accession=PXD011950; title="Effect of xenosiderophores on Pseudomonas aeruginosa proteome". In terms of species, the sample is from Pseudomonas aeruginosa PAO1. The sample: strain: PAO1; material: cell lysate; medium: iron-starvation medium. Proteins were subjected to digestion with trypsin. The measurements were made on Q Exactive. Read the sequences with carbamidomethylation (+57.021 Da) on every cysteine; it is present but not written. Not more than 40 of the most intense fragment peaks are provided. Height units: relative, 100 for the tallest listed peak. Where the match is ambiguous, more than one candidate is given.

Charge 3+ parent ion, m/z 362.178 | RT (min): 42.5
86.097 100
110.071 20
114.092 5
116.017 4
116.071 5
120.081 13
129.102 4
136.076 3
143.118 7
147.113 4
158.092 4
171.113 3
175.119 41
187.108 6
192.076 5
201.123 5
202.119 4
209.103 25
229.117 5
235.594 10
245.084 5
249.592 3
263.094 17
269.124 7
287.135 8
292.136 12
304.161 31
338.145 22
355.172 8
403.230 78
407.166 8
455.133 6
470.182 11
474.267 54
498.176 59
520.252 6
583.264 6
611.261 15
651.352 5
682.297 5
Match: AHECLAVER
P(correct): 0.99
Mods: only the fixed ones
Intensity explained: 79%
Backbone bonds with an ion: 7 of 8
From protein: Pyochelin synthetase PchE (pchE, G3XCV2)
Position in protein: 204-212
Order taken from the database: A1-H2
Interpreted peaks: [(86.097, "imm L/I"), (110.071, "imm H"), (143.118, "int AV-28"), (158.092, "y1-17"), (171.113, "int AV"), (175.119, "y1"), (201.123, "int VE-28"), (202.119, "y3^2"), (209.103, "b2"), (229.117, "int VE"), (249.592, "b4^2"), (287.135, "y2-17"), (304.161, "y2"), (338.145, "b3"), (403.230, "y3"), (470.182, "a4"), (474.267, "y4"), (498.176, "b4"), (583.264, "a5"), (611.261, "b5"), (682.297, "b6")]